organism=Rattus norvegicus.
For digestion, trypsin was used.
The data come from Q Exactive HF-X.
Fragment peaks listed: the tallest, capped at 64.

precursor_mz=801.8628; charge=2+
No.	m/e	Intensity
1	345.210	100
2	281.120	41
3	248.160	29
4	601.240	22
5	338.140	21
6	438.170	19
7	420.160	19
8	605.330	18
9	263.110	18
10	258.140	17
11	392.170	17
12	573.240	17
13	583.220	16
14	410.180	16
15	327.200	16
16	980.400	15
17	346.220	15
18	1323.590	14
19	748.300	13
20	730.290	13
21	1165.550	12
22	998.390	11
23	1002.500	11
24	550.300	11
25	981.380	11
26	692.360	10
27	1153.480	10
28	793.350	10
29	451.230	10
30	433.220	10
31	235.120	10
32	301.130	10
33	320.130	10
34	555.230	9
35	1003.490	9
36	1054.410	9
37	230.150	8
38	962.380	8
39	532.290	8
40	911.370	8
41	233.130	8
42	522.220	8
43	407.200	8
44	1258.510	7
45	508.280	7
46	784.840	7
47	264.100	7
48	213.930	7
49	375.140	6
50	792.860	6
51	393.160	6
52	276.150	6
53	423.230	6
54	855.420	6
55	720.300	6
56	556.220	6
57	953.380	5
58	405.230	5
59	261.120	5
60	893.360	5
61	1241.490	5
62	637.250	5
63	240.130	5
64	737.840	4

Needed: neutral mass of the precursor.
1601.711 Da, obtained as 2 × (m/z − 1.00728).

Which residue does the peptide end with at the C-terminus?
K, lysine.

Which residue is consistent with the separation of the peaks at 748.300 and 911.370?
Spacing 163.070 -> tyrosine (Y), residue mass 163.063.

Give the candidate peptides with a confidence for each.
#1 EGNHYFYSPYPTK	very high, 99%

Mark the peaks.
- 230.150: y2-18
- 233.130: int PY-28
- 248.160: y2
- 261.120: int PY
- 301.130: int HY
- 327.200: y3-18
- 345.210: y3
- 410.180: a4
- 420.160: b4-18
- 438.170: b4
- 508.280: y4
- 573.240: a5
- 583.220: b5-18
- 601.240: b5
- 605.330: y5
- 692.360: y6
- 720.300: b12-17^2+
- 730.290: b6-18
- 748.300: b6
- 792.860: precursor-18^2+
- 793.350: precursor-17^2+
- 855.420: y7
- 893.360: b7-18
- 911.370: b7
- 980.400: b8-18
- 981.380: b8-17
- 998.390: b8
- 1002.500: y8
- 1165.550: y9
- 1241.490: b10-17
- 1258.510: b10

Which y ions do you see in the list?
y2, y3, y4, y5, y6, y7, y8 and y9.

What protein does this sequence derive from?
Dolichyl-diphosphooligosaccharide--protein glycosyltransferase subunit 1 (Rpn1, P07153), residues 155 to 167.

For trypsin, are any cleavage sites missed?
Zero.

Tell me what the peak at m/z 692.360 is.
The ion observed at m/z 692.360 is y6. It represents the last 6 residues (SPYPTK), charge 1+.